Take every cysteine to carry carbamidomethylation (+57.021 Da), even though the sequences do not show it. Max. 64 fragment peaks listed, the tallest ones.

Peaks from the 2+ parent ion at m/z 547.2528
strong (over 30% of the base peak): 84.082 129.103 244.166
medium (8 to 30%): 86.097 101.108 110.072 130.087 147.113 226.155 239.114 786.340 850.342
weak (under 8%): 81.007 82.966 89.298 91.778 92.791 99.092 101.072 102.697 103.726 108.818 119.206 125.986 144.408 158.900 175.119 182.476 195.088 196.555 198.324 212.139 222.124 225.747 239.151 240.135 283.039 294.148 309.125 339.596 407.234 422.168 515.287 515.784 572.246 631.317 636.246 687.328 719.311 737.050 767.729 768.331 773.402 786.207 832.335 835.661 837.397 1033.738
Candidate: HTM[+15.9949]SYVDPK
P(correct): 0.98
Other possibilities: none
Chemical formula: C47H72N12O16S
Share of listed intensity explained: 70%
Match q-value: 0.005
Residues whose order the peaks leave open: H1-T2, M3-Y5, V6-D7
Fragment matches: 84.082: imm(K-17), 101.108: imm(K), 110.072: imm(H), 129.103: y1-18, 130.087: y1-17, 147.113: y1, 226.155: y2-18, 239.114: b2, 244.166: y2, 572.246: b5-64, 636.246: b5, 786.340: b7-64, 832.335: b7-18, 850.342: b7

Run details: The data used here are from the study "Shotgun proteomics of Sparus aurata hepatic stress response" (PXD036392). Source species: Sparus aurata. Proteins were cut into peptides with trypsin. The instrument was Q Exactive.